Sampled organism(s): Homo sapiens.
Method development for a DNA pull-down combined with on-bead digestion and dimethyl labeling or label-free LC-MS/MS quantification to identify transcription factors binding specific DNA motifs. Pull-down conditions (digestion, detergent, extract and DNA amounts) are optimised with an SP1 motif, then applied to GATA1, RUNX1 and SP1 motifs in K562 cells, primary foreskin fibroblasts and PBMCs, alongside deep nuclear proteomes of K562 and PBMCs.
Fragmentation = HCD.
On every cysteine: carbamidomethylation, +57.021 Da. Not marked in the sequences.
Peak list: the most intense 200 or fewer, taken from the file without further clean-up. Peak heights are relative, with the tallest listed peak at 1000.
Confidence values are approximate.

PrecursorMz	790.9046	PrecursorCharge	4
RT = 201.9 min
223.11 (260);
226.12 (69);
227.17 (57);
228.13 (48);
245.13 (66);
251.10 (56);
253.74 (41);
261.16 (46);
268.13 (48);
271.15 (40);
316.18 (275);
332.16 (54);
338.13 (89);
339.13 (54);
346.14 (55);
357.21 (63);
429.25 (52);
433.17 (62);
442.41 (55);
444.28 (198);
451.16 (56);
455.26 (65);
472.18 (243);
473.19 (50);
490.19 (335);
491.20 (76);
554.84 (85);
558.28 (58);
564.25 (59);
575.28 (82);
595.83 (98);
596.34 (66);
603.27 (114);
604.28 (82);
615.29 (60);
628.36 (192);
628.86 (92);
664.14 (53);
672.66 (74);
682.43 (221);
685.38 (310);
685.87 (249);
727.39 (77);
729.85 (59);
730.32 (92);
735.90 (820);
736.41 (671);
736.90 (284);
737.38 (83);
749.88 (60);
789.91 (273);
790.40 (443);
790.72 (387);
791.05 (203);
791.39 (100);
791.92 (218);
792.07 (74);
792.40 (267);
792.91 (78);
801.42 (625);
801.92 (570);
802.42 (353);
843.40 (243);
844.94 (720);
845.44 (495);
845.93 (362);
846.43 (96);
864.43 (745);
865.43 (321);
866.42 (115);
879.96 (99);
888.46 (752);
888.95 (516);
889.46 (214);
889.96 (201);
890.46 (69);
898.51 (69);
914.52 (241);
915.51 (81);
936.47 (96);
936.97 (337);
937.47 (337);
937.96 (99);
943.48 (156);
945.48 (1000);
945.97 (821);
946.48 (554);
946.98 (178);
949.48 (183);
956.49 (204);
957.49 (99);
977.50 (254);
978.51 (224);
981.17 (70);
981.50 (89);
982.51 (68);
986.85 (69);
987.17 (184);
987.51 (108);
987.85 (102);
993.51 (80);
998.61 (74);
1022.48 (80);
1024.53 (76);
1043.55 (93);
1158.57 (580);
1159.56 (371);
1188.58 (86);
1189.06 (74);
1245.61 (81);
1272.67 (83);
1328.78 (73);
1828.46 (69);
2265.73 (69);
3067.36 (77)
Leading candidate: AMIIDKLEEDINSSMTNSTAASRPPVTLR - 99%
PTMs: none
Theoretical neutral mass: 3159.5904 Da
Error: -0.3 ppm
Neutral mass: 3159.589 Da
Order not shown by the fragments: A1-M2, D5-L7, S18-R23, P24-R29
Annotation:
mz,ion
227.17,int. II
228.13,int. IN
245.13,int. MI
357.21,int. IDK
429.25,b4
628.36,y12^2+
628.86,y12^2+ isotope
682.43,y6
685.38,y13^2+
685.87,y13^2+ isotope
727.39,y14-17^2+
735.90,y14^2+
736.41,y14^2+ isotope
736.90,y14^2+ 2nd isotope
801.42,y15^2+
801.92,y15^2+ isotope
802.42,y15^2+ 2nd isotope
844.94,y16^2+
845.44,y16^2+ isotope
845.93,y16^2+ 2nd isotope
846.43,y16^2+ 3rd isotope
879.96,y17-17^2+
888.46,y17^2+
888.95,y17^2+ isotope
889.46,y17^2+ 2nd isotope
889.96,y17^2+ 3rd isotope
914.52,b8
915.51,b8 isotope
936.47,y18-18^2+
936.97,y18-17^2+
937.47,y18-17^2+ isotope
937.96,y18-17^2+ 2nd isotope
945.48,y18^2+
945.97,y18^2+ isotope
946.48,y18^2+ 2nd isotope
946.98,y18^2+ 3rd isotope
986.85,y27^3+
993.51,y19-17^2+
1043.55,b9
1158.57,b10
1159.56,b10 isotope
1188.58,y22^2+